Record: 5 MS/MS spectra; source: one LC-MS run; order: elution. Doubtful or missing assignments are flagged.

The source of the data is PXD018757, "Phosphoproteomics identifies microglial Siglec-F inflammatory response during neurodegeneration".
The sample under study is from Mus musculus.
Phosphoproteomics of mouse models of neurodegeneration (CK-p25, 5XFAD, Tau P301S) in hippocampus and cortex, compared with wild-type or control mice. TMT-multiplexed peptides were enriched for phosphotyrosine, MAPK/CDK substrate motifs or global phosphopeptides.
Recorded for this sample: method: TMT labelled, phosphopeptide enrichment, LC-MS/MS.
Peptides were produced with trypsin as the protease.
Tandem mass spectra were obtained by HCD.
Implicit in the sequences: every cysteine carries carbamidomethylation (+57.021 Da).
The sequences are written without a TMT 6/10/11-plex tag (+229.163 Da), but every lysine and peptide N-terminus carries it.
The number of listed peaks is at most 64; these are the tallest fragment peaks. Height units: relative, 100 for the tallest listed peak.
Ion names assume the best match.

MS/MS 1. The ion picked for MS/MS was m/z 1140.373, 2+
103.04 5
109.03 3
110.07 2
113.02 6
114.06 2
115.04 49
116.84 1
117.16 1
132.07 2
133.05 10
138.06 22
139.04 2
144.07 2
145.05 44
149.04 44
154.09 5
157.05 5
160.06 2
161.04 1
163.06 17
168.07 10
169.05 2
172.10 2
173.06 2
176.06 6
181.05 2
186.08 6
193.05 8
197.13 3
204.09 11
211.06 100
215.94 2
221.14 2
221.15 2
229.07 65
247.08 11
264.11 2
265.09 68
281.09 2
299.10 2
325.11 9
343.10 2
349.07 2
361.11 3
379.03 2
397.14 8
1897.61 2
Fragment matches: no assignments
Best match: unidentified

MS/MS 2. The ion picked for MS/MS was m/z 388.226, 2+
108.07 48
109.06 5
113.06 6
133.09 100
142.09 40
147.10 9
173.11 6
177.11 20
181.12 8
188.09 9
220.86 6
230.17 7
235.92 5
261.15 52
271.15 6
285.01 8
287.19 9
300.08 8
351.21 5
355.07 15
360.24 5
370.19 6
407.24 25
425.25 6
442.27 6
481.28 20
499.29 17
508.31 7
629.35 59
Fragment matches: no assignments
Best match: unknown

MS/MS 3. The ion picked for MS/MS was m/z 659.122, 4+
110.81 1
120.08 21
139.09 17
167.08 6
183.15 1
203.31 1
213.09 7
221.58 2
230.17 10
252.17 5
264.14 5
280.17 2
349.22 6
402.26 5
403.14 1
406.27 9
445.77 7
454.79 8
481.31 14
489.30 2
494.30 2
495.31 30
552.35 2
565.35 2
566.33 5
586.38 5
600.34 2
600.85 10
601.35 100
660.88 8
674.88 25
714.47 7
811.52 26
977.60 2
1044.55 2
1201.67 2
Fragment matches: no assignments
Best match: unidentified

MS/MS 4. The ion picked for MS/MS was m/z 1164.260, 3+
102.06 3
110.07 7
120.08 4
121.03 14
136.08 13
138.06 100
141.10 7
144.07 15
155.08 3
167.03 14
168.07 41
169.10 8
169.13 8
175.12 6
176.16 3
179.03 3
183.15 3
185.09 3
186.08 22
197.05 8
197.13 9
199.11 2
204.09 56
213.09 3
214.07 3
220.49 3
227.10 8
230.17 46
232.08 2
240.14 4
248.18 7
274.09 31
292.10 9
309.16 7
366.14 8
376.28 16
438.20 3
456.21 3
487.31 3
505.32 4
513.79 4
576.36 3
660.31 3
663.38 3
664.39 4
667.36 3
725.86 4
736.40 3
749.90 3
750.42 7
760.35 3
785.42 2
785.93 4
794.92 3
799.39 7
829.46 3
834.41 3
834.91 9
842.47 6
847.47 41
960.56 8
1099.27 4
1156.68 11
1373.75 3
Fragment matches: no assignments
Best match: unknown

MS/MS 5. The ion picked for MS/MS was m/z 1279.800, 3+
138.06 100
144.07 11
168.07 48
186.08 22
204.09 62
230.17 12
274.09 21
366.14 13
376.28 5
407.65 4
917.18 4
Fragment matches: no assignments
Best match: unidentified